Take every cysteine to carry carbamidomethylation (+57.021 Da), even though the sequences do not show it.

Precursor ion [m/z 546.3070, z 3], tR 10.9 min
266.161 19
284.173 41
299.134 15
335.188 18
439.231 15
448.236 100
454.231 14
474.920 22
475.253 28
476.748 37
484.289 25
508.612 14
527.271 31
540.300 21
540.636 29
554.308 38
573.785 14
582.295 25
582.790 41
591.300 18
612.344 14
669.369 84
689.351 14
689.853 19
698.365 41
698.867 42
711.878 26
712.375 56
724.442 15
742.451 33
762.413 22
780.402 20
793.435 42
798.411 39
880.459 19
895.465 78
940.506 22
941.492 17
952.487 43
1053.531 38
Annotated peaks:
266.161: y2-H2O
284.173: y2
335.188: y6++
439.231: y8-H2O++
448.236: y8++
476.748: y9++
484.289: y4
508.612: y14+++
527.271: y10++
540.300: p-H2O+++
540.636: p-NH3+++
582.295: y11-H2O++
582.790: y11-NH3++
591.300: y11++
612.344: y5
669.369: y6
689.853: y13-NH3++
698.365: y13++
698.867: y13++ M+1
724.442: b7-H2O
742.451: b7
762.413: y14++
780.402: y7-H2O
798.411: y7
895.465: y8
952.487: y9
1053.531: y10
ID: LKTIQTGPEGQTVHK
Confidence in the match: 0.99
Modified residues: none | Chemical formula: C71H121N21O23 | Theoretical neutral mass: 1635.8944 Da | Matched intensity: 74% | Bond coverage: 11 of 14 | From protein: Succinate--CoA ligase [ADP-forming] subunit beta (sucC, Q1D6I9) | Species: Myxococcus xanthus | Residues whose order the peaks leave open: T3-I4, T12-V13, H14-K15

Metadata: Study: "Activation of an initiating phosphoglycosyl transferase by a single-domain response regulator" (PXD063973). The sample analysed here came from Myxococcus xanthus DK 1622. Experimental condition: strain: DK1622 background; material: cells. Protease: trypsin. Fragmentation: HCD; instrument: Orbitrap Exploris 480.